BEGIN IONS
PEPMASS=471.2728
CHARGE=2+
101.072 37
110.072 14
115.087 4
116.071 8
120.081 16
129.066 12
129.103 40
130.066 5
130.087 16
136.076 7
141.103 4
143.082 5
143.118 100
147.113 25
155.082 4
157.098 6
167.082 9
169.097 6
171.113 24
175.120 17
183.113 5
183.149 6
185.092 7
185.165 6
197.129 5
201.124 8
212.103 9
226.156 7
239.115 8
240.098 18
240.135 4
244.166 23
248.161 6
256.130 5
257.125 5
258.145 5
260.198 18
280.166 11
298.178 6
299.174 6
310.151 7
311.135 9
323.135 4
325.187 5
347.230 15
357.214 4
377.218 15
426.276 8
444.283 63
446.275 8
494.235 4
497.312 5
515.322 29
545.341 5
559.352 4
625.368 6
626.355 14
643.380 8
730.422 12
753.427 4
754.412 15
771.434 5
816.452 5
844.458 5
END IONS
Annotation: y1 at 147.113, y2 at 260.198, y3 at 347.230, y4 at 444.283, y5 at 515.322, y6 at 643.380, y7 at 771.434, b2 at 171.113, b3 at 299.174, y1-H2O at 129.103, y1-NH3 at 130.087, y4-H2O at 426.276, y5-H2O at 497.312, y6-H2O at 625.368, y6-NH3 at 626.355, y7-H2O at 753.427, y7-NH3 at 754.412, y7-H2O²⁺ at 377.218, a2 at 143.118, internal AP-CO at 141.103, internal PS-CO at 157.098, internal PS-H2O at 167.082, internal AP at 169.097, internal SL-H2O at 183.113, internal PS at 185.092, internal SL at 201.124, internal APS at 256.130, internal QQ at 257.125, internal PSL-H2O at 280.166, internal PSL at 298.178, immonium Q at 101.072
Hits: {"GLQQAPSLK": "99%"}
Mass error: -3.3 ppm; Explained intensity: 67%; Protein: non-specific serine/threonine protein kinase (vel, Q7RYQ4)

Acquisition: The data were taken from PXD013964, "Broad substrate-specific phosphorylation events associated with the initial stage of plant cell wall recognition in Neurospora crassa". The sample originates from Neurospora crassa. Conditions of this sample: strain: FGSC 2489; genotype: wild type; medium: Vogel's salts, pre-grown on 2% sucrose; treatment: cellobiose; dose: 0.5%; time: 2 minute. The sample was digested using trypsin. The instrument was Q Exactive.